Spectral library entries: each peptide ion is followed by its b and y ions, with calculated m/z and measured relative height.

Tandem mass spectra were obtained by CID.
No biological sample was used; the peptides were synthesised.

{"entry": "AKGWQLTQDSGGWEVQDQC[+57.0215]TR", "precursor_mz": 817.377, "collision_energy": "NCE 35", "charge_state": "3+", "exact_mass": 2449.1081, "mz": [276.167,282.632,340.145,342.695,393.219,404.174,436.197,443.240,453.709,457.248,514.762,518.230,558.278,564.256,571.299,586.788,611.269,615.299,639.780,668.291,679.283,684.383,708.339,711.807,769.320,772.860,785.430,807.341,822.394,833.350,883.874,886.424,906.410,913.489,940.416,943.937,1004.445,1007.966,1028.516,1035.452,1097.484,1115.548,1125.995,1138.505,1172.569,1190.043,1221.532,1229.591,1278.553,1335.575,1415.670,1422.607,1544.713,1643.781], "int": [8,2,3,5,2,11,23,6,10,6,6,8,10,31,11,15,10,8,13,16,94,39,42,32,26,47,84,100,10,15,26,53,94,19,29,37,19,39,16,61,6,15,16,26,11,5,5,18,5,5,10,2,11,3], "ann": ["y2","y4++","y5++","b6++","b7++","y6++","y3","b4","y7++","b8++","b9++","y8++","b10++","y4","b5","b11++","y9++","b12++","y10++","y11++","y5","b6","b13++","y12++","y13++","b14++","b7","y6","b15++","y14++","y15++","b16++","y7","b8","y16++","b17++","y17++","b18++","b9","y8","y18++","b10","y19++","b20++","b11","y20++","y9","b12","y10","y11","b13","y12","b14","b15"]}

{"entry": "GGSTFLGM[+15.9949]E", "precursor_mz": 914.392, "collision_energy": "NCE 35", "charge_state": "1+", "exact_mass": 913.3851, "mz": [295.096,352.117,450.198,465.201,563.282,612.270,620.304,713.317,767.339,800.349,857.371], "int": [8,17,10,93,61,100,24,72,90,28,4], "ann": ["y2","y3","b5","y4","b6","y5","b7","y6","b8","y7","y8"]}

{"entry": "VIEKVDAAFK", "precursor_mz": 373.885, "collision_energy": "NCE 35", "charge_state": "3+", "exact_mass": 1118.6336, "mz": [147.113,213.160,294.181,342.202,365.218,389.727,436.255,454.248,551.282,650.351], "int": [2,16,1,2,12,4,3,100,2,3], "ann": ["y1","b2","y2","b3","y3","y7++","y4","y8++","y5","y6"]}

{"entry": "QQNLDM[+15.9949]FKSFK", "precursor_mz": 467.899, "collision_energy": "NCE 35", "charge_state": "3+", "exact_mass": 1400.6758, "mz": [402.210,459.723,516.265,573.287,628.292], "int": [24,100,16,60,4], "ann": ["y6++","y7++","y8++","y9++","b10++"]}

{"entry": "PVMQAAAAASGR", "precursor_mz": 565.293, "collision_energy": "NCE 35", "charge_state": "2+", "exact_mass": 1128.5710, "mz": [175.119,197.128,232.140,302.164,319.172,328.169,337.683,390.210,401.712,456.228,461.247,467.232,516.766,527.265,532.284,598.302,603.321,669.339,674.358,740.376,802.417,811.413,898.445,933.457,955.467,1032.526], "int": [9,13,4,3,16,8,3,31,9,41,41,19,72,47,68,21,92,16,100,15,72,9,4,85,9,3], "ann": ["y1","b2","y2","y7++","y3","b3","y8++","y4","y9++","b4","y5","y10++","y11++","b5","y6","b6","y7","b7","y8","b8","y9","b9","b10","y10","b11","y11"]}

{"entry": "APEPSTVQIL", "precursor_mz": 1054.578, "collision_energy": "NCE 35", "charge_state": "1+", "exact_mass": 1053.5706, "mz": [482.225,573.361,583.272,682.341,757.445,810.399,886.488,923.483,983.541], "int": [3,1,5,30,61,35,4,100,4], "ann": ["b5","y5","b6","b7","y7","b8","y8","b9","y9"]}

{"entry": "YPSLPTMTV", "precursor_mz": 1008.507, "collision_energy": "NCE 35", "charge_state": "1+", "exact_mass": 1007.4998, "mz": [348.155,350.174,461.239,548.275,558.292,659.340,661.359,748.391,790.380,845.444,891.428], "int": [1,4,5,100,3,6,13,3,29,7,14], "ann": ["b3","y3","b4","y5","b5","b6","y6","y7","b7","y8","b8"]}

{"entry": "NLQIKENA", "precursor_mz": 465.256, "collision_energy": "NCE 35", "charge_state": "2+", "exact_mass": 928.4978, "mz": [204.098,228.134,333.140,351.693,356.193,363.711,408.235,420.732,461.235,469.277,574.320,597.372,702.378,726.414], "int": [2,37,4,7,38,1,21,29,1,4,58,1,100,5], "ann": ["y2","b2","y3","y6++","b3","b6++","y7++","b7++","y4","b4","y5","b5","y6","b6"]}

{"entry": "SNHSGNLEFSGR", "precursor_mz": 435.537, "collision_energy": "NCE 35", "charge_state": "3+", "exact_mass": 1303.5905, "mz": [175.119,232.140,233.624,298.145,319.172,339.141,354.687,355.664,411.709,420.186,426.173,466.241,493.720,537.236,552.265,595.283,597.238,708.367,710.322,822.410,839.364], "int": [1,7,14,4,24,1,9,15,48,89,12,100,13,6,2,27,11,2,7,2,6], "ann": ["y1","y2","y4++","y5++","y3","b3","y6++","b7++","y7++","b8++","b4","y4","b9++","b10++","y10++","y5","b6","y6","b7","y7","b8"]}

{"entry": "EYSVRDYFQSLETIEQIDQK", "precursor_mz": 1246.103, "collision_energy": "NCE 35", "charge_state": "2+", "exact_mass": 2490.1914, "mz": [390.198,503.282,631.341,635.315,638.286,652.341,694.828,716.370,750.342,759.349,760.384,809.873,866.415,871.436,873.468,913.405,928.949,930.936,974.515,994.965,1007.000,1051.507,1056.534,1060.473,1100.050,1103.558,1109.021,1173.050,1181.582,1188.532,1216.642,1275.564,1303.674,1388.648,1431.733,1517.691,1578.801,1618.738,1731.822,1741.864,1856.891,1860.865,1988.924], "int": [12,16,27,12,1,2,1,2,44,3,66,5,4,1,25,23,15,4,76,2,15,7,12,42,40,46,5,11,68,72,25,24,41,55,14,100,14,33,86,40,10,59,21], "ann": ["y3","y4","y5","b5","b10++","y11++","b11++","y12++","b6","b12++","y6","b13++","b14++","y14++","y7","b7","y15++","b15++","y8","b16++","y16++","b17++","y17++","b8","y18++","y9","b18++","b19++","y19++","b9","y10","b10","y11","b11","y12","b12","y13","b13","b14","y14","y15","b15","b16"]}

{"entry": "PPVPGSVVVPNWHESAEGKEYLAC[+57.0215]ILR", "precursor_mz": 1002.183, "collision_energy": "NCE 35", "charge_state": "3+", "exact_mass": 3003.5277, "mz": [294.181,401.287,448.255,535.287,561.318,583.324,632.355,634.356,676.356,683.867,733.424,745.439,748.388,755.390,791.904,819.911,827.423,832.493,888.441,891.944,908.502,920.455,981.481,984.502,1037.545,1038.502,1043.588,1049.024,1087.028,1130.555,1136.563,1165.640,1186.097,1187.097,1222.661,1229.668,1235.631,1279.147,1302.631,1307.658,1351.704,1356.184,1366.727,1405.718,1415.715,1422.741,1454.245,1495.769,1509.773,1638.816,1775.875], "int": [4,2,1,4,5,1,8,4,2,8,8,6,15,12,5,6,7,22,10,18,16,7,9,42,20,8,7,2,47,7,21,8,10,16,32,8,8,3,2,8,11,100,13,7,7,8,5,7,15,9,2], "ann": ["b3","y3","b5","b6","y4","y9++","y5","b7","y11++","b13++","b8","y6","b14++","y13++","b15++","y14++","b16++","b9","y15++","b17++","y7","b18++","y16++","b19++","y8","y17++","b11","b20++","y18++","b21++","y19++","y9","y20++","b22++","y10","b12","y21++","y22++","b24++","y23++","y11","y24++","b13","y25++","b26++","y12","y26++","b14","y13","y14","y15"]}

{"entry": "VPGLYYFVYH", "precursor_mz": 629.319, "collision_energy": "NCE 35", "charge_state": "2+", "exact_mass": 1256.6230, "mz": [254.150,319.140,367.234,418.208,502.747,530.297,565.277,579.785,693.361,728.340,840.429,891.404,939.497,1004.488,1061.509,1102.561,1158.562], "int": [1,5,4,2,2,4,6,100,2,12,4,22,4,5,13,7,3], "ann": ["b3","y2","b4","y3","y7++","b5","y4","y9++","b6","y5","b7","y6","b8","y7","y8","b9","y9"]}

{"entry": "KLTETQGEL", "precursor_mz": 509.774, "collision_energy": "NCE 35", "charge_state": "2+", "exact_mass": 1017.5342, "mz": [242.186,261.145,318.166,343.234,379.706,444.227,446.225,472.277,547.272,573.324,676.315,701.383,758.404,777.362,887.447,890.447], "int": [9,3,11,11,3,43,13,27,23,15,11,37,15,15,100,3], "ann": ["b2","y2","y3","b3","b7++","b8++","y4","b4","y5","b5","y6","b6","b7","y7","b8","y8"]}